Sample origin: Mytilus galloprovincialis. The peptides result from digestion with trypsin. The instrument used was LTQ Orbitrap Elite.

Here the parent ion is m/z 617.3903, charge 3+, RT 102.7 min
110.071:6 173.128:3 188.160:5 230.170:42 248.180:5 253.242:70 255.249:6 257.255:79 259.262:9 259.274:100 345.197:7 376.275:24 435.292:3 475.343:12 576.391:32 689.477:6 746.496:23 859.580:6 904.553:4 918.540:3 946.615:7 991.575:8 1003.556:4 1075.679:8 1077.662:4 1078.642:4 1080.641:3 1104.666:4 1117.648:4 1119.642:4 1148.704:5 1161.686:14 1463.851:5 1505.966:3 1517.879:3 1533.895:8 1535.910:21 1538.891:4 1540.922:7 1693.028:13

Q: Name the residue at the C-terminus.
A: That is lysine (K).

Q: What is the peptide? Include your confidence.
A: (tmt)-DK(tmt)TTSLGITVK(tmt) - secure, 99%

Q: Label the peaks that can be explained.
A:
- 376.275: y1
- 475.343: y2
- 576.391: y3
- 689.477: y4
- 746.496: y5
- 859.580: y6
- 946.615: y7
- 1148.704: y9
- 1505.966: y10
- 345.197: b1
- 904.553: b4
- 991.575: b5
- 1104.666: b6
- 1161.686: b7
- 230.170: whole tag

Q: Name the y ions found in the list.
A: y1, y2, y3, y4, y5, y6, y7, y9 and y10.

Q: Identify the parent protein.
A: MAGUK p55 subfamily member 6 (MGAL_10B005294, A0A8B6DCW7), residues 152 to 162.

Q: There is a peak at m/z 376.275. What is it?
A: That's y1 at m/z 376.275, in other words the last residue (K), charge 1+.

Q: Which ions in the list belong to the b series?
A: b1, b4, b5, b6 and b7.